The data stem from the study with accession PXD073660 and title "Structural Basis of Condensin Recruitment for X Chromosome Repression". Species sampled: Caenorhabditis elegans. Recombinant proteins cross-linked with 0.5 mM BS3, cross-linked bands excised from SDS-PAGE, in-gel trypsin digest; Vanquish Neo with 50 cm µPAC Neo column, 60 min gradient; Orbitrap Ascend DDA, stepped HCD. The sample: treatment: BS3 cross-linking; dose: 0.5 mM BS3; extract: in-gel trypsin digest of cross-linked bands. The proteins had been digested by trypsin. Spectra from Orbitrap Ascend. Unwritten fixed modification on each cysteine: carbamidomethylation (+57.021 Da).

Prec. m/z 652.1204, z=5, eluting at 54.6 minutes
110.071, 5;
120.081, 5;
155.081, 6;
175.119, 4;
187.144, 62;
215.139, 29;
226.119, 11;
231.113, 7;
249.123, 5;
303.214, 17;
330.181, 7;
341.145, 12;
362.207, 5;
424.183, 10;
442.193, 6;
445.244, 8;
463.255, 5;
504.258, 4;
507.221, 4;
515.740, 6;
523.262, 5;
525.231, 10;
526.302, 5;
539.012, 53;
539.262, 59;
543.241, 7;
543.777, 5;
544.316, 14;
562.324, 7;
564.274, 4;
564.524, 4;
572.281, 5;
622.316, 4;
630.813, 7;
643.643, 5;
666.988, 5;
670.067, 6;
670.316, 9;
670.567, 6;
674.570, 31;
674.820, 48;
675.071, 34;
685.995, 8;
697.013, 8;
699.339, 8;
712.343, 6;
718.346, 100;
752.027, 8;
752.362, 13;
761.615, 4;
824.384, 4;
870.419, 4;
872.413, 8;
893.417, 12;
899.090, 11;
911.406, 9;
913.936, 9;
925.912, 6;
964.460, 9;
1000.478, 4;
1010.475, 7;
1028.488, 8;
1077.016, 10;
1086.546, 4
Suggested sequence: TIFTVPQDTTPGATSNDLHHLVSVM[+15.9949]CDKR
Probability: 0.99
Close rivals: nothing close
Modifications: oxidation on M25; Molecular formula: C138H222N40O47S2; Theoretical neutral mass: 3255.5652 Da; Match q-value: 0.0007; Protein: Condensin complex subunit 1 (dpy-28, Q9U2M1); Species: Caenorhabditis elegans; Observed mass: 3255.566 Da; Order not fixed by the main ion series: T1-I2, P6-T9, N16-D17, H20-L21, S23-D27
What each peak is:
y1+	175.12
y2+	303.21
y7+	911.41
y8+	1010.48
y10++	630.81
y11++	699.34
y12+++	504.26
y14++	870.42
y15++	913.94
y16++	964.46
y17+++	666.99
y18++	1028.49
y18+++	686.00
y19++	1077.02
y19+++	718.35
y20+++	752.03
y24+++	899.09
b2+	215.14
b3+	362.21
b4+	463.26
b5+	562.32
b4-H2O+	445.24
b5-H2O+	544.32
b10-H2O+	1086.55
a2+	187.14
PG internal	155.08
PQ internal	226.12
FT-H2O internal	231.11
FT internal	249.12
PQD internal	341.15
PQDT internal	442.19
PQDTT internal	543.24
H immonium	110.07
F immonium	120.08
y20+++ M+1	752.36